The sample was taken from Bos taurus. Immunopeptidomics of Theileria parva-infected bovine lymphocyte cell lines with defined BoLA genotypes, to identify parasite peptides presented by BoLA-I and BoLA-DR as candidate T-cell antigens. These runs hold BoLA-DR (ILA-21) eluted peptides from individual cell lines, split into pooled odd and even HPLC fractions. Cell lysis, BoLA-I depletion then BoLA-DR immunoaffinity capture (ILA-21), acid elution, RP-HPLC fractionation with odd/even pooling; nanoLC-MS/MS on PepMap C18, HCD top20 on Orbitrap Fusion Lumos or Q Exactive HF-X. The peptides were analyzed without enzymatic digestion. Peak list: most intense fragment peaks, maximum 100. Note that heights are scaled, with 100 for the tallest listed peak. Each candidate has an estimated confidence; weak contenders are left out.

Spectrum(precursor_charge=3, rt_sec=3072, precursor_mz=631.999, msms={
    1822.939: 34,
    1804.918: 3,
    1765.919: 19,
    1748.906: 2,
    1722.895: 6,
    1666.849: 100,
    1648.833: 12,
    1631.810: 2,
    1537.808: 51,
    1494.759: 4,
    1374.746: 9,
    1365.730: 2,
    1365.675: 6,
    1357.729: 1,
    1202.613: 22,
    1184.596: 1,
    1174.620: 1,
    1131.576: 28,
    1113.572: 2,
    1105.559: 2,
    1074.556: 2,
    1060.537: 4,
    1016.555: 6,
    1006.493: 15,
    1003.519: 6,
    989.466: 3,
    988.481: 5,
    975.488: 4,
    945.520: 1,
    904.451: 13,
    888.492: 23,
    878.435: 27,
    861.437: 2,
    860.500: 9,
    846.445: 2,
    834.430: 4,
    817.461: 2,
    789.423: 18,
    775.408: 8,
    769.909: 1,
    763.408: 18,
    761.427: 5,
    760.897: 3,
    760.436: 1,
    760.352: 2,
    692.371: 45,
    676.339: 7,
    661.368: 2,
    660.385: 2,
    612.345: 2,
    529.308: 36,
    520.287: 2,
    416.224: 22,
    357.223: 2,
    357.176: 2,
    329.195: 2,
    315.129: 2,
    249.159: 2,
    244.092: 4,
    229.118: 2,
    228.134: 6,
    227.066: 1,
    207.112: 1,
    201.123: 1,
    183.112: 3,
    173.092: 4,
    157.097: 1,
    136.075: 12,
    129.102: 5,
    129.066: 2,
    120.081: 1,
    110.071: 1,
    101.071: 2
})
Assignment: AGVEYRLVQDAYLSRPG (confidence 0.99)
Mods: none; Elemental formula: C84H132N24O26; Cleavages seen: 15 of 16; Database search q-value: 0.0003; From protein: Plexin-A1 (PLXNA1, E1BFR4); Protein positions: 338-354; Protein's organism: Bos taurus; Measured neutral mass: 1892.975 Da; Residues the ladder does not order: P16-G17
Peak labels: y2 at 173.092; y3 at 329.195; y4 at 416.224; y5 at 529.308; y6 at 692.371; y7 at 763.408; y8 at 878.435; y9 at 1006.493; y10 at 1105.559; y12 at 1374.746; y13 at 1537.808; y14 at 1666.849; y15 at 1765.919; y16 at 1822.939; b2 at 129.066; b3 at 228.134; b4 at 357.176; b6 at 676.339; b7 at 789.423; b8 at 888.492; b9 at 1016.555; b10 at 1131.576; b11 at 1202.613; b12 at 1365.675; y9-H2O at 988.481; y9-NH3 at 989.466; y12-NH3 at 1357.729; y13-NH3^2 at 760.897; y14-H2O at 1648.833; y15-NH3 at 1748.906; y16-H2O at 1804.918; b10-H2O at 1113.572; b11-H2O at 1184.596; a2 at 101.071; a7 at 761.427; a8 at 860.500; a11 at 1174.620; int(GV-CO) at 129.102; int(GV) at 157.097; int(LS-H2O) at 183.112; int(LS) at 201.123; int(VE) at 229.118; int(QD) at 244.092; int(QDA) at 315.129; int(LSR) at 357.223; int(YLSR) at 520.287; immonium Y at 136.075